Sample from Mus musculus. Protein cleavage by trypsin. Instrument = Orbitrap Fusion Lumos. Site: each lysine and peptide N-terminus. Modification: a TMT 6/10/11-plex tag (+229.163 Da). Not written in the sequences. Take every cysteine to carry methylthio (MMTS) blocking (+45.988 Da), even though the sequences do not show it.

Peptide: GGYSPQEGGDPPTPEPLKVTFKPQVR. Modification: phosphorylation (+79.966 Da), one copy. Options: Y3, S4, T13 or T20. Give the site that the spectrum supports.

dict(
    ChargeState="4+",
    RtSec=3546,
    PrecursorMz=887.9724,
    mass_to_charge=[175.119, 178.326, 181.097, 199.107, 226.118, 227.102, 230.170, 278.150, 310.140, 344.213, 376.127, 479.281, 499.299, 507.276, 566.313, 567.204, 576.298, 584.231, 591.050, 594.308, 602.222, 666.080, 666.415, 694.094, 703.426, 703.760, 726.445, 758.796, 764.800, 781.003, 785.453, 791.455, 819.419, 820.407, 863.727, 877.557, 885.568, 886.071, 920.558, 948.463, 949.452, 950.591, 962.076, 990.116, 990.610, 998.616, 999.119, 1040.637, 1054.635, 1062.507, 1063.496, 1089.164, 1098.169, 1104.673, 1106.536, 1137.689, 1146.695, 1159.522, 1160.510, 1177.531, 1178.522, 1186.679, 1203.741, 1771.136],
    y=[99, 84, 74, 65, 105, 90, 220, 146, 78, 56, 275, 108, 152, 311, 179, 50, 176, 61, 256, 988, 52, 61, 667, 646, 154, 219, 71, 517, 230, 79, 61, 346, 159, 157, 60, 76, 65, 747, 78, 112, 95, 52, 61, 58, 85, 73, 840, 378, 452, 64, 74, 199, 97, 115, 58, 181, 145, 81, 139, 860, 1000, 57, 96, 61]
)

Result: site T13, GGYSPQEGGDPPT(+79.97)PEPLKVTFKPQVR. Putting the modification on T13 matches y13+++ at 666.415, y11++ at 886.071 and y13++ at 999.119; putting it on T20 does not. The modification must be on T13, not on S4, to fit b4 at 594.308, y16+++ at 791.455 and b10 at 1177.531. Ion(s) b4 at 594.308, y16+++ at 791.455 and b10 at 1177.531: match for T13, no match for Y3.

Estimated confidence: 99%
What each peak is:
| m/z | ion |
|---|---|
| 175.119 | y1 |
| 199.107 | internal PE-CO |
| 226.118 | internal PQ |
| 227.102 | internal PE |
| 230.170 | whole tag |
| 310.140 | internal DPP |
| 344.213 | b2 |
| 376.127 | internal PPT(+79.97) |
| 479.281 | a3 |
| 499.299 | y4 |
| 507.276 | b3 |
| 566.313 | a4 |
| 576.298 | b4-H2O |
| 584.231 | internal PQEGGD |
| 591.050 | y11+++ |
| 594.308 | b4 |
| 602.222 | internal PPT(+79.97)PE |
| 666.415 | y13+++ |
| 781.003 | y9++ |
| 791.455 | y16+++ |
| 819.419 | b6 |
| 877.557 | y11-NH3++ |
| 886.071 | y11++ |
| 948.463 | b7 |
| 950.591 | y12++ |
| 990.116 | y13-H2O++ |
| 990.610 | y13-NH3++ |
| 999.119 | y13++ |
| 1040.637 | y14-H3PO4++ |
| 1062.507 | b9 |
| 1089.164 | y15-H3PO4++ |
| 1104.673 | y7 |
| 1137.689 | y16-H3PO4++ |
| 1159.522 | b10-H2O |
| 1160.510 | b10-NH3 |
| 1177.531 | b10 |
| 1186.679 | y16++ |
| 1203.741 | y8 |
| 1771.136 | y11 |